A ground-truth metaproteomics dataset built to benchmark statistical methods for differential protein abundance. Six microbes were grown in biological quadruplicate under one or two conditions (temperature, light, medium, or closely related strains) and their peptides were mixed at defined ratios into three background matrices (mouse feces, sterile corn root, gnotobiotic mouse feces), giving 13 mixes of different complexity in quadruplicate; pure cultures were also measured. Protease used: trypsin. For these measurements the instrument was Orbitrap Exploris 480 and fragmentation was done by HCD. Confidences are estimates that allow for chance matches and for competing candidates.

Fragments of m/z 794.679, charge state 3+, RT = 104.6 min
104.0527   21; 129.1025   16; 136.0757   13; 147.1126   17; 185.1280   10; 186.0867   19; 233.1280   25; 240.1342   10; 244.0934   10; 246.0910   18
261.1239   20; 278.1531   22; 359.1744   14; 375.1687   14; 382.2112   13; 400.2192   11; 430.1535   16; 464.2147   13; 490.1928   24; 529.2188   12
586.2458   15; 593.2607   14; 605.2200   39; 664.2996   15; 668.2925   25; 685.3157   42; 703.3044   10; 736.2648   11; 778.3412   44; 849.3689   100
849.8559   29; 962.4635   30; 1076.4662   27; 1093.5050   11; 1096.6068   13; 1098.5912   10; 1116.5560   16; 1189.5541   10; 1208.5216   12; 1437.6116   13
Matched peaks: y8 = 849.3689, y7 = 778.3412, b7 = 685.3157, internal-PYNDD = 605.2200, y9 = 962.4635, y10-NH3 = 1076.4662, b7-NH3 = 668.2925, internal-PYND = 490.1928, y2 = 278.1531, immonium M = 104.0527, y2-NH3 = 261.1239, b2 = 186.0867, y1 = 147.1126, b4 = 430.1535, y1-H2O = 129.1025, y6 = 664.2996, b6 = 586.2458, y5 = 593.2607, y3-H2O = 375.1687, y13 = 1437.6116, y4 = 464.2147, immonium Y = 136.0757, y11 = 1208.5216, b5 = 529.2188, y10 = 1093.5050, internal-PYNDDM = 736.2648, internal-LA = 185.1280, internal-NE = 244.0934
Candidate peptides:
1. ANEDVGVPYNDDMLANAEADMK	near certain, 99%
Modified residues: none
Explained intensity: 78%
Cleavages seen: 16 of 21
Order taken from the database: A1-N2, E3-D4, P8-Y9, N10-D11, A19-D20